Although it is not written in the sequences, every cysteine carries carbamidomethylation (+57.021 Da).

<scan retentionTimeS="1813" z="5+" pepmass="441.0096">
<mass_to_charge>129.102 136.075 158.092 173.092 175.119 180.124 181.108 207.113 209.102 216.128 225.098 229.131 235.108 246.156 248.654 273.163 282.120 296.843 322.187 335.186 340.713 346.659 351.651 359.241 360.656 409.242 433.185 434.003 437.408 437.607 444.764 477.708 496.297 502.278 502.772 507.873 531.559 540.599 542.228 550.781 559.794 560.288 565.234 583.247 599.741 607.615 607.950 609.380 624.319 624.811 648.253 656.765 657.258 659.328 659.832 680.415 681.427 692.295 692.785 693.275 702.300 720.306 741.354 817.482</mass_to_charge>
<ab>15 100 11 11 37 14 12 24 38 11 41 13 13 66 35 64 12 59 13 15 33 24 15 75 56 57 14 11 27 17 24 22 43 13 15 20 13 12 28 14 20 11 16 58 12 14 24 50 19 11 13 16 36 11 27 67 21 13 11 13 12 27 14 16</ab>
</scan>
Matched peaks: 175.119 [y1 +R], 246.156 [y2 +A], 359.241 [y3 +L], 180.124 [y3++], 496.297 [y4 +H], 248.654 [y4++], 609.380 [y5 +L], 680.415 [y6 +A], 340.713 [y6++], 817.482 [y7 +H], 409.242 [y7++], 273.163 [y7+++], 444.764 [y8++ +A], 296.843 [y8+++], 502.278 [y9++ +D], 335.186 [y9+++], 559.794 [y10++ +N[+0.9840]], 624.319 [y11++ +E], 659.832 [y12++ +A], 741.354 [y13++ +Y], 607.615 [y16+++ +SDH], 225.098 [b2 +HS], 282.120 [b3 +G], 583.247 [b6 +VSD], 720.306 [b7 +H], 360.656 [b7++], 477.708 [b9++ +YA], 542.228 [b10++ +E], 599.741 [b11++ +N[+0.9840]], 657.258 [b12++ +D], 507.873 [b14+++ +AH], 531.559 [b15+++ +A], 158.092 [y1-NH3], 229.131 [y2-NH3], 550.781 [y10-H2O++], 565.234 [b6-H2O], 702.300 [b7-H2O], 351.651 [b7-H2O++], 433.185 [b8-H2O++], 648.253 [b12-H2O++], 437.408 [precursor-H2O^5], 437.607 [precursor-NH3^5], 181.108 [int. AH-CO], 207.113 [int. YA-CO], 209.102 [int. AH], 235.108 [int. YA], 322.187 [int. HAL], 136.075 [imm. Y], 607.950 [y16+++ M+1]
Match: HSGVSDHYAEN[+0.9840]DAHALHLAR [confident, 99%]
Modified residues: deamidation on N11 | Elemental formula: C93H137N31O32 | Monoisotopic mass: 2200.0046 Da | Error: +3.2 ppm | Intensity explained: 88% | Bond coverage: 17 of 19 | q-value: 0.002 | Organism: Legionella pneumophila | Observed mass: 2200.012 Da

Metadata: The study's record names Legionella pneumophila subsp. pneumophila and Legionella pneumophila subsp. pneumophila str. Philadelphia 1. Sample details: strain: Philadelphia 1 (ATCC 33152); extract: StrepXT affinity purification, SDS-PAGE gel band. Digestion enzyme: trypsin. The instrument was Orbitrap Exploris 240.